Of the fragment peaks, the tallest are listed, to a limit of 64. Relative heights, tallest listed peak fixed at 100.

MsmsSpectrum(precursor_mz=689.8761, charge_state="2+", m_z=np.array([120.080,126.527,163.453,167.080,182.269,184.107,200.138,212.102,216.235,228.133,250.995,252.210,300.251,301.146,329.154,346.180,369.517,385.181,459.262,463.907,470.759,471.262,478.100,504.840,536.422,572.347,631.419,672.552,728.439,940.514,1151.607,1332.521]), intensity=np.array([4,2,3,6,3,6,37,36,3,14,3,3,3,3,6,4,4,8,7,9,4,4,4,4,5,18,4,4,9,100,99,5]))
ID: NLPNPDGVLINGR (firm)
PTMs: none; Molecular formula: C59H99N19O19; Monoisotopic mass: 1377.7365 Da; Precursor error: +0.9 ppm; Share of listed intensity explained: 81%; Backbone bonds with an ion: 6 of 12
Identified fragments: 184.107 int. PN-CO; 200.138 a2+; 212.102 int. PN; 228.133 b2+; 329.154 y3-NH3+; 346.180 y3+; 459.262 y4+; 470.759 y9++; 471.262 y9++ 13C; 572.347 y5+; 728.439 y7+; 940.514 y9+; 1151.607 y11+

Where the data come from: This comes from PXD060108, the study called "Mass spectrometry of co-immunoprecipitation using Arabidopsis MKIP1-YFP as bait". Biological source: Arabidopsis thaliana. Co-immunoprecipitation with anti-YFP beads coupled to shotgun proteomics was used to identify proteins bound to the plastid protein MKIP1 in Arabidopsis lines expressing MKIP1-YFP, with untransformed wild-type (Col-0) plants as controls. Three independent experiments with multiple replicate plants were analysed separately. Enzyme used for proteolysis: trypsin. For these measurements the instrument was Q Exactive. Where isotope peaks gave a fragment's charge, it was converted to its singly charged m/z.